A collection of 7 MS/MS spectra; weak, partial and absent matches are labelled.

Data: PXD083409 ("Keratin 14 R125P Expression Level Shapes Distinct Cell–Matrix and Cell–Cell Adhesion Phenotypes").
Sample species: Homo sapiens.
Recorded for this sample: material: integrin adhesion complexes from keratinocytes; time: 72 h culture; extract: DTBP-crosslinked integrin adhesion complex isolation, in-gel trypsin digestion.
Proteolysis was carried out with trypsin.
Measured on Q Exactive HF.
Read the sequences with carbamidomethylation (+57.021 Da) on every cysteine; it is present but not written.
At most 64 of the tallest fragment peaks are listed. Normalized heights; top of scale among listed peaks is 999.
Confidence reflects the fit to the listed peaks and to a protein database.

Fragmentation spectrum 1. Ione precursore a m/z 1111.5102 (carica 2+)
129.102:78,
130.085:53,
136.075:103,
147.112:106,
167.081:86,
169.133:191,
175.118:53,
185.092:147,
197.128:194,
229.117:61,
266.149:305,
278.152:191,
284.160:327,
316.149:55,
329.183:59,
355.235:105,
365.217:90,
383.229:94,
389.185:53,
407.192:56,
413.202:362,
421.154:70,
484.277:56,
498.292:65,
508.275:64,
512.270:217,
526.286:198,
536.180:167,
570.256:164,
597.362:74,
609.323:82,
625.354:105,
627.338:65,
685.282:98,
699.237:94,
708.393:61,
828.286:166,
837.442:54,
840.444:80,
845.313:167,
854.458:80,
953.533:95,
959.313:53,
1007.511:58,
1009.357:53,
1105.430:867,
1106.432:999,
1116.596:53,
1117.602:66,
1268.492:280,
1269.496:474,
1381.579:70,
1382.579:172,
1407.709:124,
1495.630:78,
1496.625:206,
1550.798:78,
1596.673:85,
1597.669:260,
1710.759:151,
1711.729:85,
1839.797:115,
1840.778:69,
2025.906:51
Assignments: 147.112 y1; 278.152 y2; 407.192 y3; 570.256 y4; 685.282 y5; 845.313 y6; 1105.430 y8; 1268.492 y9; 1381.579 y10; 1495.630 y11; 1596.673 y12; 197.128 b2; 284.160 b3; 383.229 b4; 512.270 b5; 625.354 b6; 840.444 b8; 953.533 b9; 1116.596 b10; 129.102 y1-18; 130.085 y1-17; 389.185 y3-18; 828.286 y6-17; 266.149 b3-18; 365.217 b4-18; 708.393 b7-18; 169.133 a2; 355.235 a4; 484.277 a5; 597.362 a6; 167.081 PS-18 internal; 185.092 PS internal; 229.117 VE internal; 316.149 SVE internal; 329.183 LTN internal; 413.202 PSVE internal; 421.154 PYC internal; 526.286 PSVEL internal; 536.180 PYCD internal; 627.338 PSVELT internal; 136.075 immonium Y; 1106.432 y8 M+1; 1117.602 b10 M+1; 1269.496 y9 M+1; 1382.579 y10 M+1; 1496.625 y11 M+1; 1597.669 y12 M+1
Best candidate: VPSVELTNLYPYCDYEMK via the M+1 peak
Certainty: about even, 40%
Not ruled out: VPSVELTN[Deamidated]LYPYCDYEMK [less likely, 10%]

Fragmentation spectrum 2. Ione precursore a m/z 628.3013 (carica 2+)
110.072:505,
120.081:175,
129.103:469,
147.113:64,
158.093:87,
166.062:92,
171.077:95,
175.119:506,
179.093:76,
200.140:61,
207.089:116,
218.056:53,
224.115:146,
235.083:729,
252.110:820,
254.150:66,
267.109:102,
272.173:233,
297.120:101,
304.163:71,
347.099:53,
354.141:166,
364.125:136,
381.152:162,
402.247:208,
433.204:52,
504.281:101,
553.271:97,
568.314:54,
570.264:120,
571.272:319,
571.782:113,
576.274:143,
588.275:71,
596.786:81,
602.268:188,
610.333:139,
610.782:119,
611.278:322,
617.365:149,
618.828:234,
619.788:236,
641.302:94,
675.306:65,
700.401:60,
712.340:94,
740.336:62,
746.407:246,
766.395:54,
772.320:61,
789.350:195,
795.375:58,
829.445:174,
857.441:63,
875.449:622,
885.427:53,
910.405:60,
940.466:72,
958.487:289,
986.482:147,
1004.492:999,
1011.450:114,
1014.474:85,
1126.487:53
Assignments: 175.119 y1; 504.281 y4; 617.365 y5; 746.407 y6; 875.449 y7; 1004.492 y8; 252.110 b2; 381.152 b3; 158.093 y1-17; 857.441 y7-18; 986.482 y8-18; 235.083 b2-17; 364.125 b3-17; 224.115 a2; 619.788 precursor-17^2; 267.109 HE internal; 110.072 immonium H
Best candidate: NHEEEIS[Formyl]TLR
Certainty: more likely than not, 75%
Not ruled out: NHEEEIST[Formyl]LR [less likely, 10%]

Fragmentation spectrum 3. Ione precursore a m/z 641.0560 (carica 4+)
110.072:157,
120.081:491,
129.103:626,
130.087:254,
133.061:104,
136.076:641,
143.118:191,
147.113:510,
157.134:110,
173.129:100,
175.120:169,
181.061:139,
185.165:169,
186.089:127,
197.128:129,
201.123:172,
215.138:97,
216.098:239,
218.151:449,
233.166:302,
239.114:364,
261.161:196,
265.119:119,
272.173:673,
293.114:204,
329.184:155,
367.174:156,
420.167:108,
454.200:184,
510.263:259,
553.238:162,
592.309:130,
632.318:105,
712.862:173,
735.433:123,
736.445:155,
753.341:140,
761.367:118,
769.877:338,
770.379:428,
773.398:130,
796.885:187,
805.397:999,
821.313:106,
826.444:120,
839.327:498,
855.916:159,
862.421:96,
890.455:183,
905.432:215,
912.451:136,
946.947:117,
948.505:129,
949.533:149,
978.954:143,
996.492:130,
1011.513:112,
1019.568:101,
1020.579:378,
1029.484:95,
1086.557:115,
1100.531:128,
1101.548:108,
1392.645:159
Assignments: 147.113 y1; 218.151 y2; 510.263 y4; 753.341 y6; 712.862 y12^2; 769.877 y13^2; 805.397 y14^2; 890.455 y16^2; 632.318 y17^3; 239.114 b2; 367.174 b3; 553.238 b5; 839.327 b8; 420.167 b8^2; 129.103 y1-18; 130.087 y1-17; 201.123 y2-17; 329.184 y3-18; 761.367 y13-17^2; 796.885 y14-17^2; 821.313 b8-18; 186.089 QG internal; 265.119 EY-28 internal; 293.114 EY internal; 110.072 immonium H; 136.076 immonium Y; 770.379 y13^2 M+1
Best candidate: THQGENN[Deamidated]GLANSIRDSLNEYEAK
Certainty: highly likely, 85%
Not ruled out: THQGEN[Deamidated]NGLANSIRDSLNEYEAK [less likely, 10%]
Theoretical neutral mass: 2560.1790 Da

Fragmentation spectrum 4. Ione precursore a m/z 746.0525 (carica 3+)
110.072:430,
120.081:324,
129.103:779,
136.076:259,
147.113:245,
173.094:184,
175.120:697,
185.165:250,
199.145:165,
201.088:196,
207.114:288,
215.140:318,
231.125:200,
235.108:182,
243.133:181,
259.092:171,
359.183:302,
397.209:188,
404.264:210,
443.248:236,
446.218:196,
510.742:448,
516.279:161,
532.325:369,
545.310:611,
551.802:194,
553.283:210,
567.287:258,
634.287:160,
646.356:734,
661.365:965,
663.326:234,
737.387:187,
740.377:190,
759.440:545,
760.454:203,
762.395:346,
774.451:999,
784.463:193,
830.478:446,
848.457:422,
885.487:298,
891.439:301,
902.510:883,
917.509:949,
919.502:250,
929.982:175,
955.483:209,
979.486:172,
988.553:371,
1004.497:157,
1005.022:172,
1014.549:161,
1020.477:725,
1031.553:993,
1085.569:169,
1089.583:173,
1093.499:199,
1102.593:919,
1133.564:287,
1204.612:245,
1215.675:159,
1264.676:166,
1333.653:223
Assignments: no ion series assigned
Best candidate: unassigned

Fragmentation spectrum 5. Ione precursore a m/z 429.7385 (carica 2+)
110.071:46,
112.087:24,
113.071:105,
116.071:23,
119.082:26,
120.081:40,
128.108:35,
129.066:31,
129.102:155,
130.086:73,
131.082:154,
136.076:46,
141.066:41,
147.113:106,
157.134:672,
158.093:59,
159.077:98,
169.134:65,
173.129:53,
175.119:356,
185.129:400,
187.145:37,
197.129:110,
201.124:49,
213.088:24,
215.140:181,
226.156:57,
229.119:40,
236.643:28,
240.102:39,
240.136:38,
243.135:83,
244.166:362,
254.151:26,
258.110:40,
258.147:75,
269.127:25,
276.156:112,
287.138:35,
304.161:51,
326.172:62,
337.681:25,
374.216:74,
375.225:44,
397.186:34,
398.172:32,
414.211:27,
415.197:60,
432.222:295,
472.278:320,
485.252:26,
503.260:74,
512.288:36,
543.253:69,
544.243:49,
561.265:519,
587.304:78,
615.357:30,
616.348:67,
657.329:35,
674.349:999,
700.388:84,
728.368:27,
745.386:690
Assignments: 175.119 y1; 304.161 y2; 432.222 y3; 561.265 y4; 674.349 y5; 337.681 y5^2; 745.386 y6; 185.129 b2; 158.093 y1-17; 287.138 y2-17; 414.211 y3-18; 415.197 y3-17; 543.253 y4-18; 544.243 y4-17; 657.329 y5-17; 157.134 a2; 215.140 LE-28 internal; 243.135 LE internal; 258.110 EQ internal; 112.087 immonium R-17
Best candidate: LALEQER
Certainty: highly likely, 90%
Theoretical neutral mass: 857.4607 Da

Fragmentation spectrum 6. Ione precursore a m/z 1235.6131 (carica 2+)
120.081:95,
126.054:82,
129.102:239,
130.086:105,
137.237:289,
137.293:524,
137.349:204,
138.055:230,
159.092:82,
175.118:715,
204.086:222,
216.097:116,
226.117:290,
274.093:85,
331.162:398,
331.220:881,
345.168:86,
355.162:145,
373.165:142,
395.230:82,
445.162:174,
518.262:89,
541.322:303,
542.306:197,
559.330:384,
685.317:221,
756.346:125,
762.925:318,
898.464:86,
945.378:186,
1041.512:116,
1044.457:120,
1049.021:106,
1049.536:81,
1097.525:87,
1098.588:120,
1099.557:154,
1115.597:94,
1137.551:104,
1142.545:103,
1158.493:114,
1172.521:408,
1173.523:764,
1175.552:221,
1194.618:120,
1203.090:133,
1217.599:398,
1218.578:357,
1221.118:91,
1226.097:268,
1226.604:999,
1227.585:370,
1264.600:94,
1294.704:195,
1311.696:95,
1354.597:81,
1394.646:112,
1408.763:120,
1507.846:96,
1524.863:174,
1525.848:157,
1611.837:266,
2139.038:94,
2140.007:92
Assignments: 175.118 y1; 331.220 y2; 559.330 y4; 1115.597 y9; 1524.863 y13; 762.925 y13^2; 1049.021 y18^2; 373.165 b2; 945.378 b7; 1044.457 b8; 1158.493 b9; 1354.597 b11; 2139.038 b18; 541.322 y4-18; 542.306 y4-17; 898.464 y7-17; 1098.588 y9-17; 1294.704 y11-17; 1408.763 y12-17; 1507.846 y13-17; 355.162 b2-18; 345.168 a2; 1226.097 precursor-18^2; 1226.604 precursor-17^2; 216.097 QS internal; 159.092 immonium W
Best candidate: WWQSQNDVNPVSLQLDLDRR via the M+1 peak
Certainty: highly likely, 90%
Theoretical neutral mass: 2468.2197 Da

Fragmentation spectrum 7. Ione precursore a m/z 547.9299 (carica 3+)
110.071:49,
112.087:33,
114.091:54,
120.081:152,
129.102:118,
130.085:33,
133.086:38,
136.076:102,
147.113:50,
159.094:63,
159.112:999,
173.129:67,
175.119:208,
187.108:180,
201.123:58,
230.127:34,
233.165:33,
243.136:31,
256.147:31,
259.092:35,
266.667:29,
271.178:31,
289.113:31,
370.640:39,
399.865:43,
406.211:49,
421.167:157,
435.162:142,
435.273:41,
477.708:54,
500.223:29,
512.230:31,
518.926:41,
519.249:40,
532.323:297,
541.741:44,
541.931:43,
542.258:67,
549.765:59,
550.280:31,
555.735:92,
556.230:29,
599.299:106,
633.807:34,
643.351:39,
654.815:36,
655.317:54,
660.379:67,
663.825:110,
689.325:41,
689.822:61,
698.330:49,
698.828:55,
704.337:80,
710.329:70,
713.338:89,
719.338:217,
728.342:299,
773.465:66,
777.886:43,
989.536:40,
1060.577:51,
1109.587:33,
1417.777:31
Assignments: 175.119 y1; 435.273 y3; 532.323 y4; 266.667 y4^2; 660.379 y5; 773.465 y6; 989.536 y8; 1060.577 y9; 663.825 y11^2; 728.342 y12^2; 777.886 y13^2; 187.108 b2; 271.178 y2-17; 643.351 y5-17; 654.815 y11-18^2; 655.317 y11-17^2; 719.338 y12-18^2; 159.112 a2; 541.931 precursor-18^3; 542.258 precursor-17^3; 112.087 immonium R-17; 120.081 immonium F
Best candidate: SVEEVASEIQPFLR, carrying a calcium ion in place of two protons (+37.947 Da) at an undetermined site
Certainty: highly likely, 90%